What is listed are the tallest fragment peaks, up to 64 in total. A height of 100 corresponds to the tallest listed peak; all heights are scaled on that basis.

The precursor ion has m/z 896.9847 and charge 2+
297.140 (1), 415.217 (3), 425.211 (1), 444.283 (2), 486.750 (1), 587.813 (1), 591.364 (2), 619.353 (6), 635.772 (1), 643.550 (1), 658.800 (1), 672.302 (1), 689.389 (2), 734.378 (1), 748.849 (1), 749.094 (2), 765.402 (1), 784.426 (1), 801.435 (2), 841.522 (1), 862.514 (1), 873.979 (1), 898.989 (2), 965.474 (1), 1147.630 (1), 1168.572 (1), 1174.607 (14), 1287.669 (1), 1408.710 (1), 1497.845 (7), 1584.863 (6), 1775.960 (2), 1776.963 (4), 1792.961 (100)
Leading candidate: HASPILPITEFSDIPR
Estimated probability: 90%
Modifications: none
Monoisotopic mass: 1791.9519 Da
Matched intensity: 80%
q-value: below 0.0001
Protein: Lamina-associated polypeptide 2, isoforms beta/gamma (TMPO, P42167)
Fragment annotation:
m/z 587.813: y10++
m/z 591.364: a6+
m/z 619.353: b6+
m/z 734.378: y6+
m/z 784.426: y14-NH3++
m/z 1174.607: y10+
m/z 1287.669: y11+
m/z 1408.710: b13+
m/z 1497.845: y13+
m/z 1584.863: y14+
m/z 1792.961: parent+

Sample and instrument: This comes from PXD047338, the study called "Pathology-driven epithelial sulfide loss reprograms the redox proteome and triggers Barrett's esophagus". Organism of origin: Homo sapiens. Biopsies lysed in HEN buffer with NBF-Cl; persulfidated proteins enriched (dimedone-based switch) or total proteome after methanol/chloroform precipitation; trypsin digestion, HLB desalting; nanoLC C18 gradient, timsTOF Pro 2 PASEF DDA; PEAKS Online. The sample: material: esophageal biopsy. Cleavage enzyme: trypsin. The spectra were recorded on timsTOF Pro 2.